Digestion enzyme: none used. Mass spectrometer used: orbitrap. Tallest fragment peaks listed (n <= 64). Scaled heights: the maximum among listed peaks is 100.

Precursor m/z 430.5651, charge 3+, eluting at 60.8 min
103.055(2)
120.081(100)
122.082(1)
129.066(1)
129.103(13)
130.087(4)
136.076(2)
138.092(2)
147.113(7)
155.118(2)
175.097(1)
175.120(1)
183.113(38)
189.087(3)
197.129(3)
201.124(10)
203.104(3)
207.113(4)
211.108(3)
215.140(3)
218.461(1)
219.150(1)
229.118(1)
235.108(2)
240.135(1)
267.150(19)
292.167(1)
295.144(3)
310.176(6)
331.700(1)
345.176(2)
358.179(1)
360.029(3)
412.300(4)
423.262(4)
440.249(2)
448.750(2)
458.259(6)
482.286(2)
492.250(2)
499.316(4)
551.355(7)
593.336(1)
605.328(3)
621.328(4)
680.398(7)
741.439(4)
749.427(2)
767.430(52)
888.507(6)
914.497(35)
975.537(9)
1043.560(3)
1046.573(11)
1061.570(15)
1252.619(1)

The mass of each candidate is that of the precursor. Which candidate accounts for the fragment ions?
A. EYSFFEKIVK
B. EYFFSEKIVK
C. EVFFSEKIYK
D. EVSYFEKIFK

EVFFSEKIYK, option C.

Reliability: 0.99
Peak annotations:
120.081 → immonium F
129.103 → y1-H2O
130.087 → y1-NH3
136.076 → immonium Y
147.113 → y1
201.124 → a2
207.113 → internal FS-CO
211.108 → b2-H2O
229.118 → b2
235.108 → internal FS
267.150 → internal FF-CO
292.167 → y2-H2O
295.144 → internal FF
310.176 → y2
331.700 → y5-H2O++
345.176 → internal SEK
358.179 → b3-H2O
423.262 → y3
448.750 → y7-H2O++
458.259 → internal SEKI
551.355 → y4
680.398 → y5
749.427 → y6-H2O
767.430 → y6
914.497 → y7
1043.560 → y8-H2O
1061.570 → y8